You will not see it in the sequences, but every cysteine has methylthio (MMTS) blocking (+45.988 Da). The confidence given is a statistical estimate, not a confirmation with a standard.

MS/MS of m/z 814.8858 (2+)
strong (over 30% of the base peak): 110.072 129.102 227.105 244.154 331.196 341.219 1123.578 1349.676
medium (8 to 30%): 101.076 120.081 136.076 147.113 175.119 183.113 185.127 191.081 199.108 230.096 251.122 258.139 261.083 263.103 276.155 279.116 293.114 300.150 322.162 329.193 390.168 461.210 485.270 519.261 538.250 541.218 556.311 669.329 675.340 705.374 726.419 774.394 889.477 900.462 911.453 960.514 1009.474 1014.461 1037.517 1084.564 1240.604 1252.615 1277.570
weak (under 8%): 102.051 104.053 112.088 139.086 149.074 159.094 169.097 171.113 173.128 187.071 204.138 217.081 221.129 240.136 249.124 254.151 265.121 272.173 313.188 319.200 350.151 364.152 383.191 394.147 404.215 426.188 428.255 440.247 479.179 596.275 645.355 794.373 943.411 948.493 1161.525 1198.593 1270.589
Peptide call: FDESIHDVAFHPSK (99%)
PTMs: none; Backbone bonds with an ion: 9 of 13; Species: Gallus gallus; Neutral mass: 1627.757 Da; Order not shown by the fragments: F1-D2, E3-S4, D7-V8, P12-S13
Fragment assignments: 110.07 [imm(H)], 120.08 [imm(F)], 129.10 [y1-H2O], 147.11 [y1], 263.10 [b2], 313.19 [y3-H2O], 331.20 [y3], 364.15 [a3], 479.18 [b4], 519.26 [y9²⁺], 669.33 [y6-NH3], 675.34 [y12-NH3²⁺], 900.46 [y8], 943.41 [b8], 1014.46 [b9], 1037.52 [y9], 1161.53 [b10]

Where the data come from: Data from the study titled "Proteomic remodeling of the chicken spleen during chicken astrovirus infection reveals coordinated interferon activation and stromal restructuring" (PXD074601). Source species: Gallus gallus. The sample: strain: specific-pathogen-free White Leghorn; material: spleen; time: 4 days post-infection. The protein sample was treated with trypsin for digestion. Instrument: Q Exactive.